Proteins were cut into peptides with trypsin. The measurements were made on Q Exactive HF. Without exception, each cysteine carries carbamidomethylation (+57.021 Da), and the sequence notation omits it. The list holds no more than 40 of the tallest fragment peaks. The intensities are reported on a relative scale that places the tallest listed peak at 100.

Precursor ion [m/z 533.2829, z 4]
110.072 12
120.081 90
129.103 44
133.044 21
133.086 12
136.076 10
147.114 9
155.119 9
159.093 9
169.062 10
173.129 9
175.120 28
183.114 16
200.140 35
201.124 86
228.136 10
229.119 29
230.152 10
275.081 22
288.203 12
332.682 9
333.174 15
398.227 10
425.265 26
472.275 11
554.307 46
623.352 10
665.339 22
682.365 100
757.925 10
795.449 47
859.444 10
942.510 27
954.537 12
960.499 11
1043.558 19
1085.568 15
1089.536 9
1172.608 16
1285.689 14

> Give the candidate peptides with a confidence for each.
1. VEGGCITKLETFIQEHLR | 0.99

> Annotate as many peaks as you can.
110.072 immonium H, 120.081 immonium F, 133.044 immonium C(cam), 175.120 y1, 201.124 a2, 229.119 b2, 230.152 internal-TK, 275.081 internal-GGC, 288.203 y2, 332.682 y5-H2O²⁺, 333.174 y5-NH3²⁺, 398.227 y6²⁺, 425.265 y3, 472.275 internal-TKLE, 554.307 y4, 665.339 y5-NH3, 682.365 y5, 757.925 y12²⁺, 795.449 y6, 942.510 y7, 1043.558 y8, 1172.608 y9, 1285.689 y10

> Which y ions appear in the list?
y1, y2, y3, y4, y5, y6, y7, y8, y9, y10 and y12.

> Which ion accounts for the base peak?
m/z 682.365 is labelled y5, which refers to the last 5 residues (QEHLR), charge 1+.

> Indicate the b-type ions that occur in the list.
b2.